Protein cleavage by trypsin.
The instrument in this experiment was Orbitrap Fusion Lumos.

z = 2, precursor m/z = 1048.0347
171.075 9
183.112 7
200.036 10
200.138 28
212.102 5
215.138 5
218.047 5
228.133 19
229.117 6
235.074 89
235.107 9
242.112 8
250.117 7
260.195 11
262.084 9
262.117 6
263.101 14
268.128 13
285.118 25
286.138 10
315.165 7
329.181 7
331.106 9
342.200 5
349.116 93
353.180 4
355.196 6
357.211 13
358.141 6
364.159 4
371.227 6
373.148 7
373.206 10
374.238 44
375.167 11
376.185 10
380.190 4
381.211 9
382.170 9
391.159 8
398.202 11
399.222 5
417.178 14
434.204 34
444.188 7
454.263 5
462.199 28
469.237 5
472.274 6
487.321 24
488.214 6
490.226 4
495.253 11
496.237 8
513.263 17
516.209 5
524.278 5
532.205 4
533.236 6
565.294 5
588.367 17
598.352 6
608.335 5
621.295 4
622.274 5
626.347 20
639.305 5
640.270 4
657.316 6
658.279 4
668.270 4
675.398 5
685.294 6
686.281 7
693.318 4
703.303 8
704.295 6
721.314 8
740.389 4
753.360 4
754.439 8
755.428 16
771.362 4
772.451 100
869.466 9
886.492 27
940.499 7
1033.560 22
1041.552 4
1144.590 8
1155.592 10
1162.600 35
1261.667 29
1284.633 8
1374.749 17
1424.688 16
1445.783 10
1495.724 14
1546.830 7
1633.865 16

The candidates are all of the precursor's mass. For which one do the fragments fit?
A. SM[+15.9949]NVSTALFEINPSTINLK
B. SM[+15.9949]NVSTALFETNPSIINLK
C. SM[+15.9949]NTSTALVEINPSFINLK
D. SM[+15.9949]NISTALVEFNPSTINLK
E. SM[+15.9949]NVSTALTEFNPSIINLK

Answer: D (SM[+15.9949]NISTALVEFNPSTINLK).

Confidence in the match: 0.99
Fragment matches:
- 171.075: b2-CH4SO
- 200.138: int NI-CO
- 212.102: int NP
- 215.138: int TI
- 228.133: int NI
- 229.117: int VE
- 235.074: b2
- 260.195: y2
- 262.084: int M[+15.9949]N
- 262.117: int FN
- 268.128: int PST-H2O
- 285.118: b3-CH4SO
- 286.138: int PST
- 315.165: int NIS
- 329.181: int TIN
- 331.106: b3-H2O
- 342.200: int LVE
- 349.116: b3
- 357.211: y3-NH3
- 373.148: int EFN-H2O
- 373.206: int ISTA
- 374.238: y3
- 375.167: int M[+15.9949]NI
- 376.185: int VEF
- 391.159: int EFN
- 398.202: b4-CH4SO
- 399.222: int PSTI
- 434.204: a4
- 444.188: b4-H2O
- 462.199: b4
- 487.321: y4
- 490.226: int VEFN
- 513.263: int PSTIN
- 532.205: b5-NH3
- 588.367: y5
- 626.347: int PSTINL
- 657.316: b7-CH4SO
- 675.398: y6
- 693.318: a7
- 703.303: b7-H2O
- 721.314: b7
- 754.439: y7-H2O
- 755.428: y7-NH3
- 772.451: y7
- 869.466: y8-NH3
- 886.492: y8
- 1033.560: y9
- 1144.590: y10-H2O
- 1162.600: y10
- 1261.667: y11
- 1374.749: y12
- 1445.783: y13
- 1546.830: y14
- 1633.865: y15